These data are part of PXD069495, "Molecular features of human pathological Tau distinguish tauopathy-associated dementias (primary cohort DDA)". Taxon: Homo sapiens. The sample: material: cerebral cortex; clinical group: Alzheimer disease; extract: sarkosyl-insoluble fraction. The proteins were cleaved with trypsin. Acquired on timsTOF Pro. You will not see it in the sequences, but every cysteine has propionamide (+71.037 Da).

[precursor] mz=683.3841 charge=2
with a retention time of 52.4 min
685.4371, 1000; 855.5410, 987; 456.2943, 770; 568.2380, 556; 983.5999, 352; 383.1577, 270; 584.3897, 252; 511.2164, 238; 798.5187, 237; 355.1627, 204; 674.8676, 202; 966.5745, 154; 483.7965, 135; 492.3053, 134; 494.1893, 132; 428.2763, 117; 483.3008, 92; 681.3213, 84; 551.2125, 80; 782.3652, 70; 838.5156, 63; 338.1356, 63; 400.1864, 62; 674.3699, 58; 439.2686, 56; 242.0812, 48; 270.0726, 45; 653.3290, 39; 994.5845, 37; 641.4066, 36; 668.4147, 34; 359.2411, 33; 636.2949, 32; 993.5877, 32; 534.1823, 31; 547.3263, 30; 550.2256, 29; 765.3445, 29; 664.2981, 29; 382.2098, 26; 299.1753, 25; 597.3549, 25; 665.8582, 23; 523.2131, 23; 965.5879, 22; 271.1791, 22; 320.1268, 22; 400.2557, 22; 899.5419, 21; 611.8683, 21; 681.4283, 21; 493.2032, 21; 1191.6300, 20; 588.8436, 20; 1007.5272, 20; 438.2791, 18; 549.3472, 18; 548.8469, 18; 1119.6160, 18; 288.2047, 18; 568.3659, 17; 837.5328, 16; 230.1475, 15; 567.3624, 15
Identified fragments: 288.2047 [y2+] | 359.2411 [y3+] | 685.4371 [y7+] | 798.5187 [y8+] | 568.2380 [b4+] | 681.3213 [b5+] | 1007.5272 [b9+] | 1191.6300 [b11+] | 271.1791 [y2-NH3+] | 668.4147 [y7-NH3+] | 550.2256 [b4-H2O+] | 551.2125 [b4-NH3+] | 664.2981 [b5-NH3+] | 653.3290 [a5+] | 674.3699 [precursor-H2O++] | 674.8676 [precursor-NH3++]
Proposed sequence: YM[+15.9949]KELGVGIALR 45%
Neutral mass: 1364.754 Da